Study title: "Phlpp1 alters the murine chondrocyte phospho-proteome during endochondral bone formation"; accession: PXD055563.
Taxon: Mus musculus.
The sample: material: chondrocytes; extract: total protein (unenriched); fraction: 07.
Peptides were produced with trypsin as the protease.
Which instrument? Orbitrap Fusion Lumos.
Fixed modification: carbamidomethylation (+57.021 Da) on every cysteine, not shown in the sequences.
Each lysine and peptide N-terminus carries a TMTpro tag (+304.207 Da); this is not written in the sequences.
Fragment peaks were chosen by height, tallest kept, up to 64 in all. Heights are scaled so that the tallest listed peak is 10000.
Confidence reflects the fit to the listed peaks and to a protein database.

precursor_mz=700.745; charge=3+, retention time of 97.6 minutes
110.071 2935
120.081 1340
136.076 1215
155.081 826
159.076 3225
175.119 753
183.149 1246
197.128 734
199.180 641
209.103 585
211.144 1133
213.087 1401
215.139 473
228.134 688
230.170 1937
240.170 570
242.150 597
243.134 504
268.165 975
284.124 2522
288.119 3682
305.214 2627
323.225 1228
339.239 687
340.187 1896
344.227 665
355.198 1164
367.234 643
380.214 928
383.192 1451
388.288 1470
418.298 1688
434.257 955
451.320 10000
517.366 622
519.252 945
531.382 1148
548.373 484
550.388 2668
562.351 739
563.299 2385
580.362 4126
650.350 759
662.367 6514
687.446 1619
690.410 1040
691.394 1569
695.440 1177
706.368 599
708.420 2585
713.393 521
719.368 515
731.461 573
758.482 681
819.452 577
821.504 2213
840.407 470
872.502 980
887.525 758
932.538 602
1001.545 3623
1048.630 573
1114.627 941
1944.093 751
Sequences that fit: {"EEVPLELVEAHVK": "almost certain, 99%"}
Mods: only the fixed ones | Molecular formula: C83[13C]14H160N18[15N]4O28 | Monoisotopic mass: 2099.2124 Da | Explained intensity: 41% | Backbone bonds with an ion: 11 of 12 | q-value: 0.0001 | Source protein: SWI/SNF complex subunit SMARCC1 (Smarcc1, P97496) | Location: 726-738 | Organism: Mus musculus | Order taken from the database: P4-L5
Peak labels: y1 at 451.320; b3 at 662.367; b6 at 1001.545; H immonium at 110.071; y2 at 550.388; tag ion at 305.214; b2 at 563.299; int PLE at 340.187; y3 at 687.446; b5 at 872.502; b1 at 434.257; b7 at 1114.627; y5 at 887.525; y4 at 758.482; y3^2 at 344.227